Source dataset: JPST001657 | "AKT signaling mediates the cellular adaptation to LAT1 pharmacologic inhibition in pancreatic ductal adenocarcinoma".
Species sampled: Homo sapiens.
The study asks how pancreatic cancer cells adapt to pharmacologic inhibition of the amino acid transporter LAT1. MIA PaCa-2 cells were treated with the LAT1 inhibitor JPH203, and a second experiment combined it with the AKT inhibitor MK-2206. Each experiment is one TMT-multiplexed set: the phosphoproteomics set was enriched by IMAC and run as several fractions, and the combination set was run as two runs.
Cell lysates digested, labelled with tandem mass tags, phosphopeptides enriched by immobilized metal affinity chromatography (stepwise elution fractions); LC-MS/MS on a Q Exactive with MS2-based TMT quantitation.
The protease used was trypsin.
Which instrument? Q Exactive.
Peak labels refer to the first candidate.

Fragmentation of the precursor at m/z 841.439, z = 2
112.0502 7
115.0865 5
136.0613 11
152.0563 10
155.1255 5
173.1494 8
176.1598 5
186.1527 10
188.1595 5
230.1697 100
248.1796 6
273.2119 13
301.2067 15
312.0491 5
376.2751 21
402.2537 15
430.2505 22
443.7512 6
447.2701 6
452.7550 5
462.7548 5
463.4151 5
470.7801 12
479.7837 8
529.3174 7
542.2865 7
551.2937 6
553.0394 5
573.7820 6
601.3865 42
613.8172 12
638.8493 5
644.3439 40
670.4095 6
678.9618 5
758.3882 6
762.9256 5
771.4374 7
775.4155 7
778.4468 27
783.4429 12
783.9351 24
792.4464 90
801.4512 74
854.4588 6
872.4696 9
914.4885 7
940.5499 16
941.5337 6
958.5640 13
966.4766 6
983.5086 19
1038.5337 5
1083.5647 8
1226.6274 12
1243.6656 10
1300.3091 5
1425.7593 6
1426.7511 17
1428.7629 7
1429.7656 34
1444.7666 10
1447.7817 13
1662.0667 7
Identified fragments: {"376.2751": "y1 +K[TMT6plex]", "601.3865": "y3 +PQ", "1038.5337": "y6 +NRS[Phospho]", "301.2067": "b1 +[TMT6plex]-A", "430.2505": "b2 +E", "529.3174": "b3 +V", "644.3439": "b4 +D", "758.3882": "b5 +N", "914.4885": "b6 +R", "670.4095": "y4-H3PO4", "940.5499": "y6-H3PO4", "470.7801": "y6-H3PO4²⁺", "983.5086": "b7-H3PO4", "273.2119": "a1", "402.2537": "a2", "792.4464": "parent-H3PO4²⁺", "230.1697": "whole tag"}
Candidates, best first:
#1 [TMT6plex]-AEVDNRS[Phospho]PQK[TMT6plex] [firm]
Calculated monoisotopic mass: 1680.8602 Da
Matched intensity: 47%
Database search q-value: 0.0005
Source protein: ORC ubiquitin ligase 1 (OBI1, Q5W0B1)
Protein's organism: Homo sapiens
Stretches of unproven order: P8-Q9